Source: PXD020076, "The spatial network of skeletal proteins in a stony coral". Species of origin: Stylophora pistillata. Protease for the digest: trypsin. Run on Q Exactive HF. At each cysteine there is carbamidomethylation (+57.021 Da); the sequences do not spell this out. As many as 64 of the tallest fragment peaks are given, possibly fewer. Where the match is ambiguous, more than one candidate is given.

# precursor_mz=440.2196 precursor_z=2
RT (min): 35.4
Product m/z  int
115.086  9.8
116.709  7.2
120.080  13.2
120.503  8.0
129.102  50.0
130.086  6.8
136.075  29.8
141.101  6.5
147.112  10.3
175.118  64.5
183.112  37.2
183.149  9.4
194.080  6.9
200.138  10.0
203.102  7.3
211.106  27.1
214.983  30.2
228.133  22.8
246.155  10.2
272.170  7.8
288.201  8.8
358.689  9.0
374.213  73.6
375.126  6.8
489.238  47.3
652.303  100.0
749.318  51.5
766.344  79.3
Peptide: LNYDQAR - secure, 99%
Modifications: none; Formula: C37H58N12O13; Calculated mass: 878.4246 Da; Mass error: +0.0 ppm; Cleavages seen: 6 of 6; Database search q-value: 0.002; From protein: Calsyntenin-2 (CLSTN2, A0A2B4S5H8); Residues: 86-92; Protein's organism: Stylophora pistillata
Labelled peaks:
136.075,imm Y
175.118,y1
200.138,a2
211.106,b2-NH3
228.133,b2
246.155,y2
374.213,y3
489.238,y4
652.303,y5
749.318,y6-NH3
766.344,y6